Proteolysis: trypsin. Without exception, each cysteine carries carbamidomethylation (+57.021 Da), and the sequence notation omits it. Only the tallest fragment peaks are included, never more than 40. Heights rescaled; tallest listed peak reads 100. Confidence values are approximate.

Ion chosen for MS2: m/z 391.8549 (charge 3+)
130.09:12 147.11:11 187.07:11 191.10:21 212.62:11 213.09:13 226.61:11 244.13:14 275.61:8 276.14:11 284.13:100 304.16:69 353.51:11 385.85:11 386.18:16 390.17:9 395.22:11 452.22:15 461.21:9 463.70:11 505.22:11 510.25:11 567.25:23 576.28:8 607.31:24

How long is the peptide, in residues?
Its length is 10 residues.

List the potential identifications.
* DKHADPDFTK, fairly high, 90%

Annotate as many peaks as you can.
147.11 y1 +K; 510.25 y4 +DFT; 607.31 y5 +P; 304.16 y5^2; 353.51 y9^3; 244.13 b2 +DK; 191.10 b3^2 +H; 452.22 b4 +A; 226.61 b4^2; 567.25 b5 +D; 284.13 b5^2; 390.17 b7^2 +PD; 463.70 b8^2 +F; 130.09 y1-NH3; 275.61 b5-NH3^2; 505.22 b9-H2O^2; 385.85 p-H2O^3; 386.18 p-NH3^3; 187.07 AD internal; 213.09 DP internal